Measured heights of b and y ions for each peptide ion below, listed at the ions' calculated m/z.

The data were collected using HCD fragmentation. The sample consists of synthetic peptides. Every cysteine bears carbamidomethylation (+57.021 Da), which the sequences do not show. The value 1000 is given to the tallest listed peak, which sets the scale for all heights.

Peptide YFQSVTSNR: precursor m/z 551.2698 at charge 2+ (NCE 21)
175.119[29] <y_1>
239.124[1] <y_4++>
288.659[8] <y_5++>
289.162[57] <y_2>
311.139[812] <b_2>
376.194[238] <y_3>
396.204[776] <y_7++>
439.198[473] <b_3>
469.738[271] <y_8++>
477.242[1000] <y_4>
526.230[139] <b_4>
576.310[285] <y_5>
625.298[115] <b_5>
663.342[927] <y_6>
726.346[35] <b_6>
791.401[867] <y_7>
813.378[5] <b_7>
927.421[3] <b_8>
938.469[63] <y_8>

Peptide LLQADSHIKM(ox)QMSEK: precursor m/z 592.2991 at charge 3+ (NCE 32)
147.113[331] <y_1>
227.175[363] <b_2>
363.187[116] <y_3>
617.800[245] <y_10++>
675.313[246] <y_11++>
710.832[800] <y_12++>
769.322[208] <y_6>
774.861[1000] <y_13++>
831.403[531] <y_14++>
897.417[404] <y_7>
1010.501[156] <y_8>

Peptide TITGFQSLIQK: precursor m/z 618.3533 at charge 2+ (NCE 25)
147.113[66] <y_1>
215.139[459] <b_2>
275.171[80] <y_2>
316.187[106] <b_3>
358.719[5] <y_6++>
373.208[22] <b_4>
388.255[71] <y_3>
432.253[48] <y_7++>
460.764[7] <y_8++>
501.340[39] <y_4>
511.287[419] <y_9++>
520.277[16] <b_5>
567.830[22] <y_10++>
588.372[129] <y_5>
648.335[11] <b_6>
716.430[138] <y_6>
735.367[7] <b_7>
848.451[11] <b_8>
863.499[96] <y_7>
920.520[280] <y_8>
961.535[9] <b_9>
1021.568[1000] <y_9>
1089.594[6] <b_10>
1134.652[2] <y_10>